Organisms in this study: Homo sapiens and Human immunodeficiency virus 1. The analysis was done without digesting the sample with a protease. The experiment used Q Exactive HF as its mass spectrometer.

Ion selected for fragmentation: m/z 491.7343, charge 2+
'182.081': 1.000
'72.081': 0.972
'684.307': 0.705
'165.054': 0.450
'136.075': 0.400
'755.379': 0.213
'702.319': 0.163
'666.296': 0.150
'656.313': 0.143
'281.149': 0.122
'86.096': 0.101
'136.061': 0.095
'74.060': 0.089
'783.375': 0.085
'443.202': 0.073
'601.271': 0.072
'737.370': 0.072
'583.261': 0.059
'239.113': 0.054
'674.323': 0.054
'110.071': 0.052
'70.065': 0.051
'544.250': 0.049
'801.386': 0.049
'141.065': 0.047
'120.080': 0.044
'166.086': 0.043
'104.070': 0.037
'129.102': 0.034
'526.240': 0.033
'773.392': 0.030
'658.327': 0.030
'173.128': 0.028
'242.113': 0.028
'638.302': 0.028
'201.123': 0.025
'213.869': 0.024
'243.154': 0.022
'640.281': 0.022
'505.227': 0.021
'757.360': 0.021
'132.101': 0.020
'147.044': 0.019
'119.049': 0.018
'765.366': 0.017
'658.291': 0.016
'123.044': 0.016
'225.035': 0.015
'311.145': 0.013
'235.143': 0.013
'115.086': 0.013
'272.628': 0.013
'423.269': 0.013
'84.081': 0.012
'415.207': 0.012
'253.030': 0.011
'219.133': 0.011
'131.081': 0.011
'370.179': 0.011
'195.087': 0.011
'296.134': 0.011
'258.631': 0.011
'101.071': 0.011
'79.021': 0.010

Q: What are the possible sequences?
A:
* HTGFTGTVY: near certain

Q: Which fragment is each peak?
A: 182.081 -> y1, 72.081 -> imm V, 684.307 -> b7-H2O, 136.075 -> imm Y, 702.319 -> b7, 281.149 -> y2, 74.060 -> imm T, 783.375 -> b8-H2O, 443.202 -> b4, 601.271 -> b6, 583.261 -> b6-H2O, 239.113 -> b2, 674.323 -> a7, 110.071 -> imm H, 544.250 -> b5, 801.386 -> b8, 120.080 -> imm F, 526.240 -> b5-H2O, 773.392 -> a8, 173.128 -> internal-TV-CO, 201.123 -> internal-TV, 272.628 -> b5²⁺, 415.207 -> a4, 296.134 -> b3

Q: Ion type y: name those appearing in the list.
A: y1 and y2.